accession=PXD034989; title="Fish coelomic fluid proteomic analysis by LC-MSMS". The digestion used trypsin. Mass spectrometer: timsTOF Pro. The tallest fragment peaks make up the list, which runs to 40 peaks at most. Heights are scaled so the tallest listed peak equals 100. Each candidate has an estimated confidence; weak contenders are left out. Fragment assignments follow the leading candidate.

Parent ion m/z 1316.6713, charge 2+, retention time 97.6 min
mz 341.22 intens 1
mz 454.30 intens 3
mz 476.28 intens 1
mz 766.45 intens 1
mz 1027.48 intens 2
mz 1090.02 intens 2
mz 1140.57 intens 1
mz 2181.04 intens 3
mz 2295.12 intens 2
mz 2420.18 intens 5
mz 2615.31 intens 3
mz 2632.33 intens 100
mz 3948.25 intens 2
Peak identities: 476.28 -> y4, 1027.48 -> y9, 1140.57 -> y10 +L, 1090.02 -> y19^2, 2420.18 -> y21 +QL, 341.22 -> b3 +LVQ, 454.30 -> b4 +L, 766.45 -> b7 +PNT, 2632.33 -> p
Peptide call: LVQLPNTTDSFLYLGAEYMSTIR
Estimated confidence: highly likely, 90%
PTMs: none; Formula: C119H186N28O37S; Monoisotopic mass: 2631.3254 Da; Error: +1.0 ppm; Explained intensity: 92%; Backbone bonds with an ion: 7 of 22; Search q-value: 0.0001